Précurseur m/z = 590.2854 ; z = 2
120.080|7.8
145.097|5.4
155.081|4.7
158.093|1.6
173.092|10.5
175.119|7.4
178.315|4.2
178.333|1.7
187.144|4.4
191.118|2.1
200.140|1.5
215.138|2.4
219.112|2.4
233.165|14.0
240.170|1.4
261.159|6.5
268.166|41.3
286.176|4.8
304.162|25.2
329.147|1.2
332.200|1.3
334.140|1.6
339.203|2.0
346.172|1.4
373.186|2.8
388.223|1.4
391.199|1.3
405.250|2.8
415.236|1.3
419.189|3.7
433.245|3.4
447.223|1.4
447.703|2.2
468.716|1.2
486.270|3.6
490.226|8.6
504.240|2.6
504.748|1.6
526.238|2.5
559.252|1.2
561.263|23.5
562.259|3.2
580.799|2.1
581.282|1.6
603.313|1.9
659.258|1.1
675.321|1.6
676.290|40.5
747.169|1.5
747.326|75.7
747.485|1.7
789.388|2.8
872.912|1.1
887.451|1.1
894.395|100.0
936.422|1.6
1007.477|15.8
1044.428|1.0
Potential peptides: {"ATIFADAADER": "99%"}
Modified residues: none
Monoisotopic mass: 1178.5568 Da
Share of listed intensity explained: 91%
Bond coverage: 9 of 10
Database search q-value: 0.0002
From protein: Negative transcriptional regulator family protein (FGENESH: predicted gene_9.397, A0A0K3CL58)
Observed mass: 1178.556 Da
Peak annotations: y1 175.119, y2 304.162, y3 419.189, y4 490.226, y5 561.263, y6 676.290, y7 747.326, y8 894.395, y8²⁺ 447.703, y9 1007.477, y9²⁺ 504.240, b2 173.092, b3 286.176, b4 433.245, y1-NH3 158.093, y6-NH3 659.258, b2-H2O 155.081, b3-H2O 268.166, b4-H2O 415.236, b5-H2O 486.270, a2 145.097, a4 405.250, prec-H2O²⁺ 581.282, internal-TI-CO 187.144, internal-FA-CO 191.118, internal-TI 215.138, internal-FA 219.112, internal-IF-CO 233.165, internal-IF 261.159, internal-ADAA 329.147, internal-IFA 332.200, internal-FAD 334.140, internal-IFAD 447.223, immonium F 120.080

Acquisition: The study covers Yarrowia lipolytica and Rhodotorula toruloides. The protease used was trypsin. Spectra were acquired by HCD fragmentation.